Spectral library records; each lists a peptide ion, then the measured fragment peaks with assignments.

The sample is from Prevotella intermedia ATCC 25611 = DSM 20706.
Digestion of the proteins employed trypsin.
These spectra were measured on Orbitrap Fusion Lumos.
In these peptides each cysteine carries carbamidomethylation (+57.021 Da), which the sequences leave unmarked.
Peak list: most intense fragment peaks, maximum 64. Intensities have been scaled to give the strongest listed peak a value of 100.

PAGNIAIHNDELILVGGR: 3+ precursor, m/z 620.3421
peak 1790.17 I=25.2
peak 1406.77 I=26.9 = y13
peak 1224.66 I=35.5
peak 1222.65 I=48.9 = y11
peak 1125.60 I=54.8
peak 1085.60 I=59.0 = y10
peak 1068.58 I=42.9
peak 1025.65 I=39.0
peak 971.55 I=30.2 = y9
peak 950.53 I=22.6
peak 912.56 I=49.2
peak 881.98 I=38.6
peak 851.46 I=26.1
peak 846.47 I=38.1 = y16^2 isotope
peak 845.97 I=31.7 = y16^2
peak 831.27 I=24.0
peak 799.48 I=51.0
peak 746.41 I=46.2
peak 614.40 I=56.1 = y6
peak 611.83 I=100.0 = y11^2
peak 574.81 I=24.3
peak 574.75 I=22.4
peak 571.29 I=24.0
peak 566.77 I=26.4 = b11^2
peak 501.31 I=76.7 = y5
peak 464.15 I=25.6
peak 453.24 I=28.8 = b5
peak 419.40 I=21.6
peak 388.23 I=42.4 = y4
peak 356.19 I=45.2 = internal-AGNI
peak 355.20 I=64.5
peak 340.16 I=32.2 = b4
peak 329.18 I=27.6
peak 296.08 I=22.8
peak 285.15 I=40.1 = internal-GNI
peak 284.12 I=42.9
peak 267.11 I=34.4
peak 243.11 I=20.0 = internal-AGN
peak 239.30 I=20.0
peak 233.16 I=31.8
peak 228.13 I=24.9
peak 227.18 I=23.0
peak 226.12 I=27.5 = b3
peak 216.10 I=66.1
peak 215.30 I=19.8
peak 215.14 I=22.9
peak 212.10 I=48.2
peak 201.12 I=47.5
peak 199.18 I=22.7
peak 197.13 I=24.6
peak 192.95 I=21.6
peak 187.14 I=20.2
peak 178.24 I=64.3
peak 175.12 I=52.9 = y1
peak 171.11 I=31.8
peak 169.10 I=47.6 = b2
peak 167.08 I=21.8
peak 159.09 I=29.1
peak 147.11 I=64.5
peak 141.10 I=81.9 = a2
peak 136.08 I=66.3
peak 129.10 I=72.1
peak 120.08 I=70.9
peak 110.07 I=87.9 = immonium H
How sure: confident, 99%